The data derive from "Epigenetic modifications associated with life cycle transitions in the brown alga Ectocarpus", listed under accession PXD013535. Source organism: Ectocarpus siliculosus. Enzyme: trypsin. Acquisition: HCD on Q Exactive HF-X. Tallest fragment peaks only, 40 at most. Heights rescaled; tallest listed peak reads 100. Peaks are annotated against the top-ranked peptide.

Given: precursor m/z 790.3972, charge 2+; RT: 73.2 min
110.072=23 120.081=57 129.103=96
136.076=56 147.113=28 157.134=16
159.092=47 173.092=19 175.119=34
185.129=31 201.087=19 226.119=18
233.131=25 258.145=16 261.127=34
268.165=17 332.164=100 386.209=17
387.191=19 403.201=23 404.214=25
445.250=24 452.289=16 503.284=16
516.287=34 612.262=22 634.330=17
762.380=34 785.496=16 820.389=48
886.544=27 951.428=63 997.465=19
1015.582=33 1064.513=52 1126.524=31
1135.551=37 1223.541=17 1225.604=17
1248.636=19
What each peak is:
b3: 332.164
y1-H2O: 129.103
y8: 951.428
y9: 1064.513
y7: 820.389
y10: 1135.551
b5: 516.287
int. M(ox)L: 261.127
b2: 185.129
y1: 147.113
y3: 404.214
int. M(ox)L-CO: 233.131
b4: 445.250
int. AM(ox)LA: 403.201
y3-NH3: 387.191
y11: 1248.636
b3-CH4SO: 268.165
y5: 634.330
y3-H2O: 386.209
a2: 157.134
b5-CH4SO: 452.289
y4: 503.284
y2-H2O: 258.145
Top hit: LAM(ox)LAIMGEMVQEK (confidence 0.99)
Molecular formula: C67H118N16O21S3
Monoisotopic mass: 1578.7820 Da
Matched intensity: 61%
Cleavages seen: 10 of 13
Protein match: Light harvesting complex protein (LHCP29, D7FPU8)